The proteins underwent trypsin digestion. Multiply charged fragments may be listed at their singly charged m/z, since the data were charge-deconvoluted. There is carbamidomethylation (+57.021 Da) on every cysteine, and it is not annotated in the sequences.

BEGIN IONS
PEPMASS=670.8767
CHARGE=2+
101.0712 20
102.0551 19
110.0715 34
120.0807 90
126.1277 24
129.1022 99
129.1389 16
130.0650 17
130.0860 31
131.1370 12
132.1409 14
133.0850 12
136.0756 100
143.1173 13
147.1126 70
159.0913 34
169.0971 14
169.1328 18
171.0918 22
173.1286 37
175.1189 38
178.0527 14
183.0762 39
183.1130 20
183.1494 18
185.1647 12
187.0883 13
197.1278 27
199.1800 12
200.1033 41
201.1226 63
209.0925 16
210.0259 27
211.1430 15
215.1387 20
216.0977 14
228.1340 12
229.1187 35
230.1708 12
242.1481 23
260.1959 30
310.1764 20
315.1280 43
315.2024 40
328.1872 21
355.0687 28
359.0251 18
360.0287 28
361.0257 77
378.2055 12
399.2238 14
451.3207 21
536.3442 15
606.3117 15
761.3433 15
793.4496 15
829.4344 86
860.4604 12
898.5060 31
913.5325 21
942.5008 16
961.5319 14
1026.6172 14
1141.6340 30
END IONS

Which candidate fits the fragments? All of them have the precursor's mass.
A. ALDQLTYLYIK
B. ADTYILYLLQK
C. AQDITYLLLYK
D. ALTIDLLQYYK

Option: C; peptide: AQDITYLLLYK. Matched b and y fragment ions: 4 for A, 1 for B, 8 for C and 3 for D.

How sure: firm
Peaks accounted for: 147.1126 y(1), 310.1764 y(2), 536.3442 y(4), 913.5325 y(7), 1026.6172 y(8), 1141.6340 y(9), 200.1033 b(2), 315.1280 b(3), 129.1022 y(1)-H2O, 130.0860 y(1)-NH3, 183.0762 b(2)-NH3, 101.0712 imm. Q, 136.0756 imm. Y